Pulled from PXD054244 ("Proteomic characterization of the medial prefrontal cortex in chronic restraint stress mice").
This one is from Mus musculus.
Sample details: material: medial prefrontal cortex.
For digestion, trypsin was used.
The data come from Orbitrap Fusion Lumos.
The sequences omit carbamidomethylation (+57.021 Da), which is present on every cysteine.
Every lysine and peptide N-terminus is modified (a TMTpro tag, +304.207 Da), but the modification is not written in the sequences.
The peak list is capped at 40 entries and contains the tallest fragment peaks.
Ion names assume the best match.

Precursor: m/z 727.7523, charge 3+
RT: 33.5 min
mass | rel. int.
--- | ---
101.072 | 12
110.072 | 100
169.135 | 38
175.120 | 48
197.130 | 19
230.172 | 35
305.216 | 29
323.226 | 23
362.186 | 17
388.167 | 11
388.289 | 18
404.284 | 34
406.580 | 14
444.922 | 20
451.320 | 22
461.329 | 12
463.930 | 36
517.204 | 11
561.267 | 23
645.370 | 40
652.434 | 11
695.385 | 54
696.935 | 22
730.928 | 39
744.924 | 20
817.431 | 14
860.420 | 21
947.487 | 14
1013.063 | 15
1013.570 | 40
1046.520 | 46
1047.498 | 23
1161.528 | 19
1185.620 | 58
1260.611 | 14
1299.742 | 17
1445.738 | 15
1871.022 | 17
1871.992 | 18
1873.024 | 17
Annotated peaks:
175.120 → y1
1046.520 → y9
305.216 → tag ion
561.267 → y4
696.935 → b8 2+
860.420 → y7
1161.528 → y10
1260.611 → y11
101.072 → Imm-Q
461.329 → b3 2+
Likeliest peptide: KAIVDSVAVEEQER
Est. probability: 99%
Chemical formula: C82[13C]14H163N21[15N]4O31
Theoretical neutral mass: 2180.2298 Da